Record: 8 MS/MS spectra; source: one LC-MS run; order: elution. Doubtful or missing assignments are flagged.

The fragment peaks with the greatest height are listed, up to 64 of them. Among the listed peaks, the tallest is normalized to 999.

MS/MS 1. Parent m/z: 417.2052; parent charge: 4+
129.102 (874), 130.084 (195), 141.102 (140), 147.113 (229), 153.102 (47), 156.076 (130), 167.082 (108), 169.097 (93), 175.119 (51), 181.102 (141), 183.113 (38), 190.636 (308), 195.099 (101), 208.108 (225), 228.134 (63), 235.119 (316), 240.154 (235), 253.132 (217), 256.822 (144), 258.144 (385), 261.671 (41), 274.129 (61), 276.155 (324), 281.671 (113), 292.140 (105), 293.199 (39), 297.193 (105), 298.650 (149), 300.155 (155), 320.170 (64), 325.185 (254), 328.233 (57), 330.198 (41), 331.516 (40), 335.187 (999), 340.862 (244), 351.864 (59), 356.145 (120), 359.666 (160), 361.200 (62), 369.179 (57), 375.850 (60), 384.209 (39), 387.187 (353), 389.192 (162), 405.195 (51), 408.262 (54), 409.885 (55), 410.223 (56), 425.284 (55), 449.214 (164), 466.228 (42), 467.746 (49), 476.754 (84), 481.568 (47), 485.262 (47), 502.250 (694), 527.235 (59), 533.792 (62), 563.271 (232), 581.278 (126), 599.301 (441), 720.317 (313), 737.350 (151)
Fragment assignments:
- y1, 147.11
- y2, 276.16
- y3, 405.20
- y4, 502.25
- y5, 599.30
- y5^2, 300.16
- b2^2, 129.10
- b4, 425.28
- b5^2, 261.67
- y1-NH3, 130.08
- y2-H2O, 258.14
- y3-H2O, 387.19
- b4-NH3, 408.26
- b6-NH3^2, 281.67
- b7-NH3^2, 330.20
- b10-H3PO4^2, 485.26
- b11-H3PO4^2, 533.79
- GPH internal, 292.14
- KPA internal, 297.19
- PEE internal, 356.15
- PGPH internal, 389.19
Peptide call: KKPAPGPHSS(+79.97)PPEEK - about even; else KKPAPGPHS(+79.97)SPPEEK - less likely
Protein: Paired amphipathic helix protein Sin3b (SIN3B, O75182)
Location: 731-745
Species: Homo sapiens

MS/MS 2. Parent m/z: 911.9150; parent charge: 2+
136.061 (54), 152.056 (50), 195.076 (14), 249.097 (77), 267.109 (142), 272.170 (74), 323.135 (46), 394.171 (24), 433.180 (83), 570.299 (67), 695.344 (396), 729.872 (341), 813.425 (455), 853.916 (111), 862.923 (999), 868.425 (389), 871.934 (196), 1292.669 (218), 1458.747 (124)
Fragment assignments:
- y2, 272.17
- y5, 570.30
- y8, 868.43
- y12, 1292.67
- b2, 267.11
- y14-H3PO4, 1458.75
- y14-H3PO4^2, 729.87
- b2-H2O, 249.10
- b4-H3PO4, 433.18
- prec-H3PO4^2, 862.92
Peptide call: (+42.01)-SHPS(+79.97)PQAKPSNPSNPR - highly likely
Modifications: acetylation on the N-terminus and phosphorylation on S4
Chemical formula: C73H116N25O28P
Protein: Peptidyl-prolyl cis-trans isomerase D (PPID, Q08752)
Location: 2-17
Species: Homo sapiens
Order not shown by the fragments: S1-H2, P3-S4, P5-K8, P9-N11, P12-N14, P15-R16

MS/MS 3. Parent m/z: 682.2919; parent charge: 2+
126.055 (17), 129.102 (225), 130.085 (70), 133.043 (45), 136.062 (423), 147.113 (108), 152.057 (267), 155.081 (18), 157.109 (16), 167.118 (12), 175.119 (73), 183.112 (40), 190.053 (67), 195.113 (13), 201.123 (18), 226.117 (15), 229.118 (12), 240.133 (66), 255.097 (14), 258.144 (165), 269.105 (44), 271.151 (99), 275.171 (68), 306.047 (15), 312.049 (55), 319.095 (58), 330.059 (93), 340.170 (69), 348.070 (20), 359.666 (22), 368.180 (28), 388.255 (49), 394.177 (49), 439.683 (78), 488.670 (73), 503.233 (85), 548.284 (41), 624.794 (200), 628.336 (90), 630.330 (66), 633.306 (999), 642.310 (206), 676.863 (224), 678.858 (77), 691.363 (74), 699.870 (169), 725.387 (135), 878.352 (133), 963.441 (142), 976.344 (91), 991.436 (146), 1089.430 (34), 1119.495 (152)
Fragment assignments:
- y1, 147.11
- y2, 275.17
- y3, 388.26
- y4, 548.28
- b2, 271.15
- b7^2, 488.67
- y1-H2O, 129.10
- y1-NH3, 130.09
- y2-NH3, 258.14
- b3-H3PO4, 340.17
- b4-H3PO4, 503.23
- b6-H3PO4^2, 359.67
- b7-H3PO4, 878.35
- b7-H3PO4^2, 439.68
- b8-H3PO4, 991.44
- b9-H3PO4, 1119.50
- prec-H3PO4^2, 633.31
- immonium C(cam), 133.04
Peptide call: RNS(+79.97)YTNC(+57.02)LQK - highly likely
Modifications: phosphorylation on S3 and carbamidomethylation on C7
Chemical formula: C52H87N18O21PS
Protein: Ras-responsive element-binding protein 1 (RREB1, Q92766)
Location: 1236-1245
Species: Homo sapiens
Order not shown by the fragments: R1-N2, S3-N6

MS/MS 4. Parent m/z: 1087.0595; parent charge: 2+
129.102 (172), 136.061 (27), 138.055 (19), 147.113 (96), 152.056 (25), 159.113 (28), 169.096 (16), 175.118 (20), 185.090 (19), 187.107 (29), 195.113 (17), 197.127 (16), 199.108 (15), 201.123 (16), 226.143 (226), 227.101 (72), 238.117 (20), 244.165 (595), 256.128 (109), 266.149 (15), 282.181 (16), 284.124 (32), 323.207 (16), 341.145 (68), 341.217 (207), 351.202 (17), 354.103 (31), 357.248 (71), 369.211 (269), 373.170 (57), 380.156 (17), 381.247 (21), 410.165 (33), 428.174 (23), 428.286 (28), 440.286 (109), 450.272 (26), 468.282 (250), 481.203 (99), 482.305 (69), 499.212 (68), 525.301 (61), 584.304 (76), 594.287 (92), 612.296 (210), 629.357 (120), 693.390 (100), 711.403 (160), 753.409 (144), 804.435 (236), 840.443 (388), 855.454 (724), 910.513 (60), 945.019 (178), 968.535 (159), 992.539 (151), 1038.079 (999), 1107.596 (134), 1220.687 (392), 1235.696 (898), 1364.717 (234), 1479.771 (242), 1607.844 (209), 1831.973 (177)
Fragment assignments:
- y1, 147.11
- y2, 244.17
- y3, 357.25
- y4, 428.29
- y7, 629.36
- y9, 855.45
- y10, 968.54
- y13, 1235.70
- y14, 1364.72
- y15, 1479.77
- y16, 1607.84
- y16^2, 804.44
- y18^2, 910.51
- b2, 187.11
- b3, 354.10
- y1-H2O, 129.10
- y19-H3PO4^2, 945.02
- b2-H2O, 169.10
- b3-H3PO4, 256.13
- b4-H3PO4, 369.21
- b5-H3PO4, 468.28
- b7-H3PO4, 711.40
- b8-H3PO4, 840.44
- b11-H3PO4, 1107.60
- b11-H2O^2, 594.29
- b12-H3PO4, 1220.69
- b19-H3PO4, 1831.97
- a2, 159.11
- prec-H3PO4^2, 1038.08
- EP-CO internal, 199.11
- EP internal, 227.10
- ALP internal, 282.18
- EPG internal, 284.12
- PEGG internal, 341.15
- KDE internal, 373.17
- VS(+79.97)L internal, 380.16
- PGLL internal, 381.25
- PEGGS internal, 428.17
- PEGGSA internal, 499.21
Peptide call: SVS(+79.97)LVKDEPGLLPEGGSALPK - more likely than not; else S(+79.97)VSLVKDEPGLLPEGGSALPK - less likely
Protein: NHS-like protein 2 (NHSL2, Q5HYW2)
Location: 574-594
Species: Homo sapiens

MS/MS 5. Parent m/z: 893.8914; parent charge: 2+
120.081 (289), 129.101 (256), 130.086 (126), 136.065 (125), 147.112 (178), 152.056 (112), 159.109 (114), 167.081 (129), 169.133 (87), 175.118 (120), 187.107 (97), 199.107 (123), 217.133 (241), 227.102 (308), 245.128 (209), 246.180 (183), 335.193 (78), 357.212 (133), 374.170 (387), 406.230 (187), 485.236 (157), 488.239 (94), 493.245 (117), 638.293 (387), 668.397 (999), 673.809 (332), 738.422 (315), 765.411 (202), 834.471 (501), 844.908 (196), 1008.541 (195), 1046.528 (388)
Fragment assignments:
- y1, 147.11
- y2, 246.18
- y6, 668.40
- b2, 245.13
- b3, 374.17
- y1-H2O, 129.10
- y1-NH3, 130.09
- y3-H2O, 357.21
- y8-H3PO4, 834.47
- y10-H3PO4, 1008.54
- a2, 217.13
- prec-H3PO4^2, 844.91
- PE-CO internal, 199.11
- PE internal, 227.10
- immonium F, 120.08
Peptide call: FPEFC(+57.02)SSPS(+79.97)PPVEVK - highly likely
Modifications: carbamidomethylation on C5 and phosphorylation on S9
Chemical formula: C78H116N17O27PS
Protein: Integrator complex subunit 3 (INTS3, Q68E01)
Location: 494-508
Species: Homo sapiens
Order not shown by the fragments: F1-P2, F4-S9, P10-E13

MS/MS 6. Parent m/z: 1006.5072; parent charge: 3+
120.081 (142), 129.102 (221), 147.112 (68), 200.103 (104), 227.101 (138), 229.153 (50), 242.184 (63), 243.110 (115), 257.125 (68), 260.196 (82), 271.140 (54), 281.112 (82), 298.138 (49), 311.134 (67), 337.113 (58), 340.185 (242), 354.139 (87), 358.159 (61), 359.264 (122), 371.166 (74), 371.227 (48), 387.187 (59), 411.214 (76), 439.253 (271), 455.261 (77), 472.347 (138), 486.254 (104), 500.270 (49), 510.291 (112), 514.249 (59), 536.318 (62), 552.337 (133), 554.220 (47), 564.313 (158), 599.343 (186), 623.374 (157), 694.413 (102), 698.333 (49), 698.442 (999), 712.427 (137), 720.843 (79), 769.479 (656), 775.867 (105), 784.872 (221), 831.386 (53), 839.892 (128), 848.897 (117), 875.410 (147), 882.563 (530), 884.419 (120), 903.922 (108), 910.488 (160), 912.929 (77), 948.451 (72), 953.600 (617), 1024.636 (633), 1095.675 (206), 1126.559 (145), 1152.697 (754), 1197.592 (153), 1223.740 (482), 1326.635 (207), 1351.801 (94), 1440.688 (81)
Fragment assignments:
- y1, 147.11
- y2, 260.20
- y3, 359.26
- y4, 472.35
- y6, 698.44
- y7, 769.48
- y8, 882.56
- y9, 953.60
- y10, 1024.64
- y11, 1095.68
- y12, 1152.70
- y13, 1223.74
- y14, 1351.80
- b2, 242.18
- b3, 371.23
- b4, 500.27
- b5, 599.34
- b6, 712.43
- y1-H2O, 129.10
- b6-H2O, 694.41
- b8-H3PO4, 910.49
- b10-H3PO4, 1126.56
- b11-H3PO4, 1197.59
- b12-H3PO4, 1326.64
- b13-H3PO4, 1440.69
- b13-H3PO4^2, 720.84
- b14-H3PO4^2, 784.87
- b15-H3PO4^2, 848.90
- b16-H3PO4^2, 884.42
- b17-H3PO4^2, 912.93
- b18-H3PO4^2, 948.45
- QA internal, 200.10
- PE internal, 227.10
- NQ internal, 243.11
- QQ internal, 257.13
- AGAA internal, 271.14
- APE internal, 298.14
- PEI internal, 340.19
- EEV internal, 358.16
- NQQ internal, 371.17
- KEE internal, 387.19
- PEIV internal, 439.25
- KEEV internal, 486.25
- PEIVI internal, 552.34
Peptide call: IKEEVLS(+79.97)ESEAENQQAGAAALAPEIVIK - more likely than not; else IKEEVLSES(+79.97)EAENQQAGAAALAPEIVIK - less likely
Protein: Anaphase-promoting complex subunit 4 (ANAPC4, Q9UJX5)
Location: 771-798
Species: Homo sapiens

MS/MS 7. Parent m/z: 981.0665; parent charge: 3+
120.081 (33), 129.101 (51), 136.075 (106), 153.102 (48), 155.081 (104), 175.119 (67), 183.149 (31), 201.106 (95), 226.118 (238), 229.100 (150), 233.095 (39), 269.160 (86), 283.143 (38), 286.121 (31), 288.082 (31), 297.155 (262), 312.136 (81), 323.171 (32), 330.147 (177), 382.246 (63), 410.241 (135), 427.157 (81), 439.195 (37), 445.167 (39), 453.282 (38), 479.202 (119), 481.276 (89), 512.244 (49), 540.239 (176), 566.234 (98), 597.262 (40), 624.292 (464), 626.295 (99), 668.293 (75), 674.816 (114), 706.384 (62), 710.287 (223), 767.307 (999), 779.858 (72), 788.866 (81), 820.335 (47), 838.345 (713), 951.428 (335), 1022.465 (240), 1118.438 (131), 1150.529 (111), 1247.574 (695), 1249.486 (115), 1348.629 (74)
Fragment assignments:
- y1, 175.12
- y4, 479.20
- y5, 566.23
- y7, 710.29
- y8, 767.31
- y9, 838.35
- y10, 951.43
- y11, 1022.47
- y13, 1150.53
- y14, 1247.57
- y14^2, 624.29
- y15, 1348.63
- y15^2, 674.82
- y17^2, 788.87
- y9-H2O, 820.34
- y17-H2O^2, 779.86
- b5-H3PO4, 445.17
- PG internal, 155.08
- MP-CO internal, 201.11
- PGA internal, 226.12
- MP internal, 229.10
- MT internal, 233.10
- DDG internal, 288.08
- PGAA internal, 297.16
- PMT-H2O internal, 312.14
- PMT internal, 330.15
- PGAAL internal, 410.24
- PGAALA internal, 481.28
- immonium Y, 136.08
Peptide call: SSSS(+79.97)NLGADDGYMPMTPGAALAGSGSGSC(+57.02)R - less likely; else S(+79.97)SSSNLGADDGYMPMTPGAALAGSGSGSC(+57.02)R - less likely; else SSS(+79.97)SNLGADDGYMPMTPGAALAGSGSGSC(+57.02)R - less likely; else SS(+79.97)SSNLGADDGYMPMTPGAALAGSGSGSC(+57.02)R - less likely
Protein: Insulin receptor substrate 2 (IRS2, Q9Y4H2)
Location: 642-671
Species: Homo sapiens

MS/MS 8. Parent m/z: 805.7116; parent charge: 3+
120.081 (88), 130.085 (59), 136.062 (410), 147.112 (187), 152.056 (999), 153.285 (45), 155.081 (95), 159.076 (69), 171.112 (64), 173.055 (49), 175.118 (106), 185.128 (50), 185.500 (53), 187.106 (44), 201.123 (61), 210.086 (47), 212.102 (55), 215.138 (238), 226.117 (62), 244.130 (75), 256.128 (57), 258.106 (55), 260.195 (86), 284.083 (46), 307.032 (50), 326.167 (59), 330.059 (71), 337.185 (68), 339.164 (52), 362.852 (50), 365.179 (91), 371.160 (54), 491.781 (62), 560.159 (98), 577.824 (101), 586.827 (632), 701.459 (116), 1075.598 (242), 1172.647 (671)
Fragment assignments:
- y1, 147.11
- y2, 260.20
- y6, 701.46
- y10, 1075.60
- y11, 1172.65
- y11^2, 586.83
- y1-NH3, 130.09
- y11-H2O^2, 577.82
- b3-H2O, 258.11
- PGT internal, 256.13
Peptide call: STSDGS(+79.97)PVMAVMPGTTDTIQVLK - about even; else S(+79.97)TSDGSPVMAVMPGTTDTIQVLK - less likely; else STS(+79.97)DGSPVMAVMPGTTDTIQVLK - less likely

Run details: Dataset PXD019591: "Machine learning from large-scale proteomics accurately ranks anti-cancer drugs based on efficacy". Sample organism: Homo sapiens. Experimental condition: material: cancer cell line. The enzyme used for digestion was trypsin. The peptides were measured on Q Exactive Plus.